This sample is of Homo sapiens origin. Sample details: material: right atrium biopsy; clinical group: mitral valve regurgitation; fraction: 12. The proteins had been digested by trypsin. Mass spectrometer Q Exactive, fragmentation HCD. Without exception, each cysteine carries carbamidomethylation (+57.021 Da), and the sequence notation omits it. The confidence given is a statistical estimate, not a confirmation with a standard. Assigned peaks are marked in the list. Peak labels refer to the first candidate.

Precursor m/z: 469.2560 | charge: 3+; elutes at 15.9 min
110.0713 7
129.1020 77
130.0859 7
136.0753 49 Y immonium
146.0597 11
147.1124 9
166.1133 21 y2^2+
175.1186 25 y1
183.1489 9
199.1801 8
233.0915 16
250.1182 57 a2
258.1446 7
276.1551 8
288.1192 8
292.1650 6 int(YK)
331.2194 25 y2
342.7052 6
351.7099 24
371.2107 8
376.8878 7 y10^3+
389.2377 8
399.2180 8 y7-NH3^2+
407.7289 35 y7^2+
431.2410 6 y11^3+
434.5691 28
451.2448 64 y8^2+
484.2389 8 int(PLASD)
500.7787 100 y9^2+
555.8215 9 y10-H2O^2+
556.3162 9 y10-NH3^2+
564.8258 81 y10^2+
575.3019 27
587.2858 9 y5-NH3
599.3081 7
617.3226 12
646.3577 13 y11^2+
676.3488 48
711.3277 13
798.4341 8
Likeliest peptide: NYKVSPLASDRR - 99%
Intensity explained: 60%
Cleavages seen: 7 of 11
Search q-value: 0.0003
Protein match: RelA-associated inhibitor (PPP1R13L, Q8WUF5)
Location: 312-323
Observed mass: 1404.746 Da